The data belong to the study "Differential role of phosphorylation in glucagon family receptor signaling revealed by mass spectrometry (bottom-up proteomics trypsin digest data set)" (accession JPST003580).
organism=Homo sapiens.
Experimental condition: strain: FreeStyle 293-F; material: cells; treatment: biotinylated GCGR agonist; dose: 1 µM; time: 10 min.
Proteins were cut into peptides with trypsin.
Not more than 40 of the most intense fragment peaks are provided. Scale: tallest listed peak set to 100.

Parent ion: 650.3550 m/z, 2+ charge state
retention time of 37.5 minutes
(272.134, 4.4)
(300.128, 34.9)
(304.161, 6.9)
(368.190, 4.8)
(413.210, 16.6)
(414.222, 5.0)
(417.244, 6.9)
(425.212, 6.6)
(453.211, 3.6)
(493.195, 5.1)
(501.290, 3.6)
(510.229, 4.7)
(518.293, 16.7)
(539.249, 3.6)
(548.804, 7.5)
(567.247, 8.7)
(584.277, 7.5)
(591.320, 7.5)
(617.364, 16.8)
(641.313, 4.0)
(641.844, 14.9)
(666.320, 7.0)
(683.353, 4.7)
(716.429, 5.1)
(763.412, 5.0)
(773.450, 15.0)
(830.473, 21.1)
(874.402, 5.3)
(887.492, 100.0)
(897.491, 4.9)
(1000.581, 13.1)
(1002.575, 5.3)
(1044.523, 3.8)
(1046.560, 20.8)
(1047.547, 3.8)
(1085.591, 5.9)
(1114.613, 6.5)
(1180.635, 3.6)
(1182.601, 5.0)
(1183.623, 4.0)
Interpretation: [Carbamidomethyl]-AGNLGGGVVTIER
ID confidence: more likely than not
Precursor neutral mass: 1298.695 Da
Peak annotations: 887.492 is y9 | 300.128 is b3 | 830.473 is y8 | 617.364 is y5 | 518.293 is y4 | 413.210 is b4 | 773.450 is y7 | 641.844 is parent-NH3(2+) | 1000.581 is y10 | 567.247 is b7-NH3 | 548.804 is y11-H2O(2+) | 584.277 is b7 | 666.320 is b8-NH3 | 304.161 is y2 | 417.244 is y3 | 1114.613 is y11 | 716.429 is y6 | 510.229 is b6-NH3 | 683.353 is b8 | 272.134 is a3 | 453.211 is b5-NH3